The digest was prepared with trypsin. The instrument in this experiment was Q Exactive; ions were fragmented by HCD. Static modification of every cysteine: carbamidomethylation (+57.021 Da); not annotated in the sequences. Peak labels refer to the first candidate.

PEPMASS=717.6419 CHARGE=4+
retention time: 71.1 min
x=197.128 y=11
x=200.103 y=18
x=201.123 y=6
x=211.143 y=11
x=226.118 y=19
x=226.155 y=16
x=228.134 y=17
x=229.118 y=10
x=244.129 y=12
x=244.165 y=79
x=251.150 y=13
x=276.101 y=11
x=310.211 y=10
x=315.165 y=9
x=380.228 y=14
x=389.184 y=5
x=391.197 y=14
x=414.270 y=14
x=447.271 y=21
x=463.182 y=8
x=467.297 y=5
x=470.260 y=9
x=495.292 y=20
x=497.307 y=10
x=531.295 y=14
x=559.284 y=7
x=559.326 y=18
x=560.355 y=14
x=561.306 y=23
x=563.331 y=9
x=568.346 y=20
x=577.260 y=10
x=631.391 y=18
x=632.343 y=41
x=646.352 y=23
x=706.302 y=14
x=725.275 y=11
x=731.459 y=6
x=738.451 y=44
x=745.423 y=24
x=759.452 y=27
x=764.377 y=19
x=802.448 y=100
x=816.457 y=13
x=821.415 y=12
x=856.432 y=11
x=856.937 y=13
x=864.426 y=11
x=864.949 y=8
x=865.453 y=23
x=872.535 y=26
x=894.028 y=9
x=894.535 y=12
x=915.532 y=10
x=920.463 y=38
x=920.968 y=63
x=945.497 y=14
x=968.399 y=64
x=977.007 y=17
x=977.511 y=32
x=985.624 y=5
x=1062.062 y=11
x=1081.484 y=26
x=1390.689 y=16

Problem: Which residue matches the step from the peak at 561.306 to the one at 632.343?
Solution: The gap comes to 71.037. The residue that fits is alanine (A), residue mass 71.037.

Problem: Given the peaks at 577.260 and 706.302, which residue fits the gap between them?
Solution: The spacing of 129.042 matches glutamate (E), whose residue mass is 129.043.

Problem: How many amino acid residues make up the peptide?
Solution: 26 residues.

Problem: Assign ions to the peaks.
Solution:
244.17: y2 +PK
414.27: y4 +GL
561.31: y5 +M[Oxidation]
632.34: y6 +A
745.42: y7 +L
802.45: y8 +G
915.53: y9 +L
894.03: y17^2+
244.13: b2 +DK
391.20: b3 +F
577.26: b5 +GE
706.30: b6 +E
968.40: b8 +FD
1081.48: b9 +I
1390.69: b12 +PVL
764.38: b13^2+ +H
856.43: b15^2+ +LA
920.46: b16^2+ +Q
977.01: b17^2+ +L
1062.06: b19^2+ +LG
226.16: y2-18
497.31: y5-64
568.35: y6-64
738.45: y8-64
226.12: b2-18
197.13: PV internal
200.10: AQ internal
201.12: DI-28 internal
211.14: IP internal
229.12: DI internal
251.15: LH internal
276.10: AM[Oxidation]G internal
310.21: IPV internal
389.18: GLAM[Oxidation] internal
447.27: PVLH internal
463.18: FGEE internal
560.36: PVLHL internal
631.39: PVLHLA internal
856.94: b15^2+ isotope
894.54: y17^2+ isotope
920.97: b16^2+ isotope
977.51: b17^2+ isotope

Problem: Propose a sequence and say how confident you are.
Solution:
1. DKFGEEFDIPVLHLAQLLGLAM[Oxidation]GLPK, probability 99%

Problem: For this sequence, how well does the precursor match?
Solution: theoretical_mz=717.6398; error=+2.9 ppm.

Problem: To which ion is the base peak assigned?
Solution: The peak at m/z 802.448 comes from y8, that is, the last 8 residues (GLAMGLPK), charge 1+.

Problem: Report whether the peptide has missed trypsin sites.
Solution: Missed after K2; count 1.

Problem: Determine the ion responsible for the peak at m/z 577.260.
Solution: The signal at m/z 577.260 is annotated b5: the first 5 residues (DKFGE), charge 1+.